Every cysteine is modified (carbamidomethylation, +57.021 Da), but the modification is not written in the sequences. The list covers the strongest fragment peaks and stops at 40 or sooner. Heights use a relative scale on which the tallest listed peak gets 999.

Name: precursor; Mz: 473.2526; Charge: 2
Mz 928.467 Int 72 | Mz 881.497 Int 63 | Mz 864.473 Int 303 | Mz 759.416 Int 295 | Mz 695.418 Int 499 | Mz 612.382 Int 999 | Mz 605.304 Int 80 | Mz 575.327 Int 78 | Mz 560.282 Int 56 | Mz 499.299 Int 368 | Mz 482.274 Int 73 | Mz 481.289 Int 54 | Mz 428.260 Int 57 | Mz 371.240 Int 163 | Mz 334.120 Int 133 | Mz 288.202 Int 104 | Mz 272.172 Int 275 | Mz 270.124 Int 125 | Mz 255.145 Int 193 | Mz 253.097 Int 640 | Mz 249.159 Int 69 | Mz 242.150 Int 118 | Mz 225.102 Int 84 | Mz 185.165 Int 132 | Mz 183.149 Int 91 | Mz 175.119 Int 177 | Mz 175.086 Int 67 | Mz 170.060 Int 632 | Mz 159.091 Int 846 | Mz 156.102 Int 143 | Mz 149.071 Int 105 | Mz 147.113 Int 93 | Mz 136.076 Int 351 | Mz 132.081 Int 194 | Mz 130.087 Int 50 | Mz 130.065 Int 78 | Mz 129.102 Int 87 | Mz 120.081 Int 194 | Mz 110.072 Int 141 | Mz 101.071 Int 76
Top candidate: WM(ox)IQVPR
Probability: 0.99
Mods: oxidation on M2 | Matched intensity: 53% | Neutral mass: 944.491 Da
What each peak is: {"Q immonium": 101.071, "W immonium": 159.091, "y1": 175.119, "internal IQ": 242.150, "y2-17": 255.145, "b2-64": 270.124, "y2": 272.172, "b2": 334.120, "y3": 371.240, "y4-18": 481.289, "y4-17": 482.274, "y4": 499.299, "y5": 612.382, "y6-64": 695.418, "y6": 759.416}

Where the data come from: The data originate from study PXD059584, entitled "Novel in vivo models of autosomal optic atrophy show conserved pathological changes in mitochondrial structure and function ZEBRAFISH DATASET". The material is from Danio rerio. Sample conditions: material: larval heads. enzyme=trypsin. Analysis was carried out on Q Exactive. The peak lists were processed by MaxQuant, which moves fragments of known charge to their 1+ m/z.